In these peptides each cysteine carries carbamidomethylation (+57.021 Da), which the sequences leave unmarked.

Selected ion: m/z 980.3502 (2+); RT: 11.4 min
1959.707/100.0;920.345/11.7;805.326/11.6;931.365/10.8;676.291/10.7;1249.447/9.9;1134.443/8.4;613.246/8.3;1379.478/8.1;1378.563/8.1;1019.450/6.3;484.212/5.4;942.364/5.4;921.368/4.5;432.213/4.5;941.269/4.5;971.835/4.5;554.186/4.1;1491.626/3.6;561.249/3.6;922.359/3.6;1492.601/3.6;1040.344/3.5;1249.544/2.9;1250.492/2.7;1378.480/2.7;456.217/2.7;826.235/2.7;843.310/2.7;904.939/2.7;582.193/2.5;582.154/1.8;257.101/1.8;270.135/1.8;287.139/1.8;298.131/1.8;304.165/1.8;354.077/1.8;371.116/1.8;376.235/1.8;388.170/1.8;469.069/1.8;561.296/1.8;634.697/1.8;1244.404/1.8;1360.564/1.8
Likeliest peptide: ADS[Phospho]DLEDDVDEDEQER [99%]
PTMs: phosphorylation on S3
Explained intensity: 40%
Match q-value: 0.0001
Residues whose order the peaks leave open: A1-D4, L5-E6, E15-R16
Ion assignments:
304.165: y2
432.213: y3
561.249: y4
676.291: y5
805.326: y6
920.345: y7
1134.443: y9
1249.447: y10
1491.626: y12
826.235: b7
941.269: b8
1040.344: b9
287.139: y2-NH3
371.116: b4-H3PO4
484.212: b5-H3PO4
613.246: b6-H3PO4
843.310: b8-H3PO4
942.364: b9-H3PO4
931.365: precursor-H3PO4²⁺
971.835: precursor-NH3²⁺

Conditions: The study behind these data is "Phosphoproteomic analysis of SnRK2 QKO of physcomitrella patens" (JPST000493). Sample conditions: organism: Physcomitrella patens. The peptides come from proteins digested with trypsin. Acquired on TripleTOF 5600.